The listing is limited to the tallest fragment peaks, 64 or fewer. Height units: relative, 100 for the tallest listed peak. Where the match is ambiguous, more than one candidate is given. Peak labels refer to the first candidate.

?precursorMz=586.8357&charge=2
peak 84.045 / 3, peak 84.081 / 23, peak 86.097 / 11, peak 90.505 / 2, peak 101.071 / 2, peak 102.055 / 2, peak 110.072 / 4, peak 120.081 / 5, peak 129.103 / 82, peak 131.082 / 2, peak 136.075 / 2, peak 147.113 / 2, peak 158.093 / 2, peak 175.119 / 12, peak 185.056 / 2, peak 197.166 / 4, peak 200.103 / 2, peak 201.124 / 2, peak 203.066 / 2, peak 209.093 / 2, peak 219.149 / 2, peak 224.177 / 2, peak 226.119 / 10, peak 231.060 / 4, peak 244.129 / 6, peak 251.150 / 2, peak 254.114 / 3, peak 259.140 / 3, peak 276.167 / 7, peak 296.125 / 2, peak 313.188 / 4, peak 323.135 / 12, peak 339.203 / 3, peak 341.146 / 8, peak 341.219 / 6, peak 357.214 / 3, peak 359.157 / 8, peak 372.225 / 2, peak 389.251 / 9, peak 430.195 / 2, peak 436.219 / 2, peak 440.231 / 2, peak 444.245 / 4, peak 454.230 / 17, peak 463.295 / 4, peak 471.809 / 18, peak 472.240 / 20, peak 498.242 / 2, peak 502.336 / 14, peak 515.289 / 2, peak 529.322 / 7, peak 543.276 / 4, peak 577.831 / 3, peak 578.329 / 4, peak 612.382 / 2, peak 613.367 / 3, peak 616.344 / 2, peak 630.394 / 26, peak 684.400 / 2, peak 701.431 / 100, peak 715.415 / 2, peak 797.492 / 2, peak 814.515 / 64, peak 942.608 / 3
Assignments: y6 701.431, y7 814.515, y5 630.394, imm. K-NH3 84.081, b4 472.240, y8++ 471.809, b4-H2O 454.230, y4 502.336, y1 175.119, imm. L/I 86.097, y3 389.251, b3-H2O 341.146, b3 359.157, y2 276.167, y9++ 529.322, int(DK) 244.129, b5 543.276, int(LAQ) 313.188, prec-H2O++ 13C 578.329, a4 444.245, y8-NH3++ 463.295, b2 231.060, y2-NH3 259.140, prec-H2O++ 577.831, y5-NH3 613.367, imm. Q-NH3 84.045, int(DKL) 357.214, y8 942.608, int(AQ) 200.103, y6-NH3 684.400, a2 203.066, y1-NH3 158.093, y7-NH3 797.492, y5-H2O 612.382, imm. Q 101.071, y3-NH3 372.225
Sequences that fit:
  DDKLAQLITR: 99%
PTMs: none
Chemical formula: C50H89N15O17
Monoisotopic mass: 1171.6561 Da
Precursor mass error: +0.6 ppm
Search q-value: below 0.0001

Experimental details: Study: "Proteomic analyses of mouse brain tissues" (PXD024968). Sample from Mus musculus. Proteolysis was carried out with trypsin. Acquisition: HCD on Q Exactive HF.